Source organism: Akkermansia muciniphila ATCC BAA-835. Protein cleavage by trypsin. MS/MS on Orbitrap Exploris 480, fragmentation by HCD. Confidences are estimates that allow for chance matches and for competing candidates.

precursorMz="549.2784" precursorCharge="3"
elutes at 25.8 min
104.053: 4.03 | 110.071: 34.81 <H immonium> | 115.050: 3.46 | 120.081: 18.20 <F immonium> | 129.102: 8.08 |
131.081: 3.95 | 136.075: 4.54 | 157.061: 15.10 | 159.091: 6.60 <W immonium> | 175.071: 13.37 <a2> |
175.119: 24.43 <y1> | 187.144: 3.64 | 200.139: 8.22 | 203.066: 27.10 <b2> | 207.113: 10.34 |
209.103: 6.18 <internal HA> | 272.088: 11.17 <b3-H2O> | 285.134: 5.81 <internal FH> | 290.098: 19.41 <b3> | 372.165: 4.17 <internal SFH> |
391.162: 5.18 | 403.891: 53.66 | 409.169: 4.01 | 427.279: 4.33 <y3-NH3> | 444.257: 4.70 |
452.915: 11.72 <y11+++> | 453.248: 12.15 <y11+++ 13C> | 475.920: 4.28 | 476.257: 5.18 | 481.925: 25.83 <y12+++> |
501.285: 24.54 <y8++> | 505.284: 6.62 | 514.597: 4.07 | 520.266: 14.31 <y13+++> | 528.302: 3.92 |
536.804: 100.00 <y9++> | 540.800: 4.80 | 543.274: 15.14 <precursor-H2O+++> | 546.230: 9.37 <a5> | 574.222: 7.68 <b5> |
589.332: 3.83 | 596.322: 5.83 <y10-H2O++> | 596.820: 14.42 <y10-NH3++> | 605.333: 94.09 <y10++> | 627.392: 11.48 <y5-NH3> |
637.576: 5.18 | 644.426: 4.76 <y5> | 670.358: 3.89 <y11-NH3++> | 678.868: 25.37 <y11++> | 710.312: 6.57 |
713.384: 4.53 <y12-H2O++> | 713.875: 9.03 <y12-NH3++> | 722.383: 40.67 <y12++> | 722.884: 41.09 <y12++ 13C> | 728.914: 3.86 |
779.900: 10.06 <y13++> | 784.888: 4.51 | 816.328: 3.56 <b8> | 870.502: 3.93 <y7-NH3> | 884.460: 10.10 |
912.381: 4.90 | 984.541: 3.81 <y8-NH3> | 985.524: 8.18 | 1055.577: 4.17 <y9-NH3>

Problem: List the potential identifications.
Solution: SDSFHANGWSLIRR (confident)